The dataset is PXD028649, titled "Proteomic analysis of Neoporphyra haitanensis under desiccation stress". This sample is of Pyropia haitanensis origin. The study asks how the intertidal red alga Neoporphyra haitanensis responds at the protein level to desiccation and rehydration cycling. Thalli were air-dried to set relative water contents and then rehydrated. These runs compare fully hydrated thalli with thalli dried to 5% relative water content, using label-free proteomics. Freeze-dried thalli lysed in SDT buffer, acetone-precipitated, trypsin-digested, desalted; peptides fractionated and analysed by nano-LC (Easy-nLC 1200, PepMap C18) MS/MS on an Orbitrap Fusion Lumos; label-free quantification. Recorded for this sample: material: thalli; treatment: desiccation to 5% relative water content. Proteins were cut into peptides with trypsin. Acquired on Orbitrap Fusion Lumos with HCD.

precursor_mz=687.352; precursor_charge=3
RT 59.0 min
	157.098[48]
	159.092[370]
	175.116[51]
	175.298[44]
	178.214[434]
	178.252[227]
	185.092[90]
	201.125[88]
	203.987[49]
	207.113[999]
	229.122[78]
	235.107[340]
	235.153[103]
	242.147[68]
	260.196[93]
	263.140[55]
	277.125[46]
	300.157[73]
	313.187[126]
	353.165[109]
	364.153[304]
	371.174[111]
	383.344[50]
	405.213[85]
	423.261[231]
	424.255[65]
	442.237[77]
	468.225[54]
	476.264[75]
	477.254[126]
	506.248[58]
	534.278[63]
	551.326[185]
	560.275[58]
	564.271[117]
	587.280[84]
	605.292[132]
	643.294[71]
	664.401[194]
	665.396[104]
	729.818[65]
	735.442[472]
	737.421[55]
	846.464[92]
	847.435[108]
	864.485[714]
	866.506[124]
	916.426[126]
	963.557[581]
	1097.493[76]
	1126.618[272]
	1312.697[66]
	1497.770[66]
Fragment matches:
| m/z | ion |
|---|---|
| 260.196 | y2 +IK |
| 423.261 | y3 +Y |
| 551.326 | y4 +Q |
| 664.401 | y5 +L |
| 735.442 | y6 +A |
| 864.485 | y7 +E |
| 963.557 | y8 +V |
| 1126.618 | y9 +Y |
| 1312.697 | y10 +W |
| 235.107 | b2 +SF |
| 364.153 | b3 +E |
| 564.271 | b5 +LS |
| 1097.493 | b9 |
| 846.464 | y7-H2O |
| 916.426 | b8-H2O |
| 207.113 | a2 |
| 157.098 | SP-CO internal |
| 185.092 | SP internal |
| 201.125 | LS internal |
| 263.140 | YV internal |
| 300.157 | VEA internal |
| 313.187 | ALQ internal |
| 371.174 | PSW internal |
| 405.213 | LQY internal |
| 159.092 | immonium W |
Matches:
* SFELSPSWYVEALQYIK (confident, 99%)
Modified residues: none; Chemical formula: C99H142N20O28; Intensity explained: 69%; Cleavages seen: 12 of 16; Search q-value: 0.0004; Protein: C-phycocyanin alpha chain (cpcA, Q1XDA9); Residues: 121-137; Order not fixed by the main ion series: S1-F2, L4-S5, P6-S7, I16-K17